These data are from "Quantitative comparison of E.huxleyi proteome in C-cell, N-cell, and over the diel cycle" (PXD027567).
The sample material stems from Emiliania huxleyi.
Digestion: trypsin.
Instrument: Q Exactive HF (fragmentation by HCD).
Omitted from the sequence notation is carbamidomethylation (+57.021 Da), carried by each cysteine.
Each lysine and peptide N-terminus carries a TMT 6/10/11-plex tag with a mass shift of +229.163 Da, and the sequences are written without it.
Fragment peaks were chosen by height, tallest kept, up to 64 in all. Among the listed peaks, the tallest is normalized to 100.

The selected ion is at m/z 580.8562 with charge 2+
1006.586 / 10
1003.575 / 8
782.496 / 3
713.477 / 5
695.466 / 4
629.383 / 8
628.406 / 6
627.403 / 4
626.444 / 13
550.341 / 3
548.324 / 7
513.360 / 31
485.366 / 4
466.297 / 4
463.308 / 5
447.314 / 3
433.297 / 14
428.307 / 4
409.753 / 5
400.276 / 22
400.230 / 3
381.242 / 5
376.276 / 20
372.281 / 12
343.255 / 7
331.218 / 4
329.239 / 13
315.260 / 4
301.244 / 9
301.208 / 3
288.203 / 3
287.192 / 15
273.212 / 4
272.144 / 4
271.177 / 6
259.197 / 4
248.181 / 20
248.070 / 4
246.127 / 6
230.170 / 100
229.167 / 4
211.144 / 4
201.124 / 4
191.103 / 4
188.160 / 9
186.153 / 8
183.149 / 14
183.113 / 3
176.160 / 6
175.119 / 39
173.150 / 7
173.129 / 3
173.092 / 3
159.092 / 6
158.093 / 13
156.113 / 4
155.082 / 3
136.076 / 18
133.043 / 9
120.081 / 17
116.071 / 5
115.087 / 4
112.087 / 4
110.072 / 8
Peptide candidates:
1. GLLLSCIR (0.99)
PTMs: only the fixed ones
Theoretical neutral mass: 1159.6950 Da
Bonds covered: 7 of 7
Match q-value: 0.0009
Measured neutral mass: 1159.698 Da
Residues whose order the peaks leave open: none
Ions assigned: y1 = 175.119, y2 = 288.203, b1 = 287.192, b2 = 400.276, b3 = 513.360, b4 = 626.444, b5 = 713.477, y1-NH3 = 158.093, y2-NH3 = 271.177, b5-H2O = 695.466, a1 = 259.197, a2 = 372.281, a3 = 485.366, imm R-NH3 = 112.087, imm C(cam) = 133.043, whole tag = 230.170